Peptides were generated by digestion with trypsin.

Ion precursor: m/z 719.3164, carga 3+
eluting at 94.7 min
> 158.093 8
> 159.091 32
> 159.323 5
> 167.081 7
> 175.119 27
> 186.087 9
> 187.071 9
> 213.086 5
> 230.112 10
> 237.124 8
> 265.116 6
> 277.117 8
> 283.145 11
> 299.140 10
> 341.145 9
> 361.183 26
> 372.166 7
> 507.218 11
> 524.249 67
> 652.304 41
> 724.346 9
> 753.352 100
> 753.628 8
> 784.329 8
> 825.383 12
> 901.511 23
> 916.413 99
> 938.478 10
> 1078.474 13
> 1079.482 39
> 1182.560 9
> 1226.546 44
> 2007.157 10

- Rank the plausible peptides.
  WANAEQTEFYYTQYGER (99%)

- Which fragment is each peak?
  158.09 is y1-NH3 | 159.09 is Imm-W | 175.12 is y1 | 186.09 is internal AN | 187.07 is internal GE | 230.11 is internal QT | 237.12 is internal YT-CO | 265.12 is internal YT | 277.12 is internal EF | 361.18 is y3 | 372.17 is b3 | 507.22 is y4-NH3 | 524.25 is y4 | 652.30 is y5 | 753.35 is y6 | 784.33 is b7-NH3 | 916.41 is y7 | 1078.47 is precursor^2 | 1079.48 is y8 | 1226.55 is y9

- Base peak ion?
  m/z 753.352 is y6: the last 6 residues (TQYGER), charge 1+.

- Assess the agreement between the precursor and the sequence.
  The deviation from the calculated m/z of 719.3167 is -0.4 ppm.

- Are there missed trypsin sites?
  No site was missed.